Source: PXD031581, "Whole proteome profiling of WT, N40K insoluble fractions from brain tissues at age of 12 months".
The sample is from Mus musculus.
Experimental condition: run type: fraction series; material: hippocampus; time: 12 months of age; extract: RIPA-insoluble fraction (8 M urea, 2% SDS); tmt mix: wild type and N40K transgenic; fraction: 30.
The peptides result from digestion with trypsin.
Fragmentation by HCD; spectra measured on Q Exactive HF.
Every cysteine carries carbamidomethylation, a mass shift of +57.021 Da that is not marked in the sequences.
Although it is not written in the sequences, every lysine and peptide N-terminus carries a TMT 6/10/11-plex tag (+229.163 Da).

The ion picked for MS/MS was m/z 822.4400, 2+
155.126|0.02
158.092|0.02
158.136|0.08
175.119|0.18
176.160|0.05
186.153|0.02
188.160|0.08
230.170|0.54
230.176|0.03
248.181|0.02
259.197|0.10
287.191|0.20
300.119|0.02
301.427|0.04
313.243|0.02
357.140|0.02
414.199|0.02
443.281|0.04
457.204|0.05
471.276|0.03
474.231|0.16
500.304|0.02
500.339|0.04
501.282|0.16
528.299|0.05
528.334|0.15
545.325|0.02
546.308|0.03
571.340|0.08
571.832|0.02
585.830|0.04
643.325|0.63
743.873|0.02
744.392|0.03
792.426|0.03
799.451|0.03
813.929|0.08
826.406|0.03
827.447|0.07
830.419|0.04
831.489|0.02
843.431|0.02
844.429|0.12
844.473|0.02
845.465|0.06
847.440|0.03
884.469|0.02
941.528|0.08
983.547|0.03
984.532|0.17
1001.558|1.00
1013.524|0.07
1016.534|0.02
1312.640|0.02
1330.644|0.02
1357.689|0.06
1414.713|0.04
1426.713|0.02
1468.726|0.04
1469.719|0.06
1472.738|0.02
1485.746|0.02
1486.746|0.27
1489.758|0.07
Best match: GPSGDP(ox)GKP(ox)GER - 75%
Precursor neutral mass: 1642.865 Da
Ion assignments:
175.119	y1
474.231	y4
831.489	y5
1001.558	y7
501.282	y7^2
1357.689	y11
287.191	b1
471.276	b3
528.299	b4
643.325	b5
585.830	b8^2
158.092	y1-17
457.204	y4-17
983.547	y7-18
984.532	y7-17
259.197	a1
443.281	a3
500.304	a4
813.929	parent-17^2
300.119	int P(ox)GE
357.140	int PSGD
528.334	int P(ox)GK
827.447	int P(ox)GKP(ox)GE
230.170	whole tag